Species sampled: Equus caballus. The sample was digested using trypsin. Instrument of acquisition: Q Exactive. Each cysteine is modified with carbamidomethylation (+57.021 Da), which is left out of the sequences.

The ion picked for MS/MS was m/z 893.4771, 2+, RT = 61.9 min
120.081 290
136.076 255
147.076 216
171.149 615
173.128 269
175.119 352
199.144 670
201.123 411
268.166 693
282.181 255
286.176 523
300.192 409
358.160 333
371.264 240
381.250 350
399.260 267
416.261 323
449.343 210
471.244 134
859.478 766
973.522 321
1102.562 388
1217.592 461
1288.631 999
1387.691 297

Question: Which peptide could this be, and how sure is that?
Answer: VVSLVADENPFAQGALR - 99%

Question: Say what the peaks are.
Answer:
1288.631: y12+
859.478: y8+
268.166: b3-H2O+
199.144: b2+
171.149: a2+
286.176: b3+
1217.592: y11+
201.123: internal-SL
300.192: internal-VSL
1102.562: y10+
175.119: y1+
381.250: b4-H2O+
416.261: y4+
973.522: y9+
1387.691: y13+
120.081: immonium F
173.128: internal-SL-CO
399.260: b4+
282.181: internal-VSL-H2O
371.264: a4+

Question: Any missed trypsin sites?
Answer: No missed sites.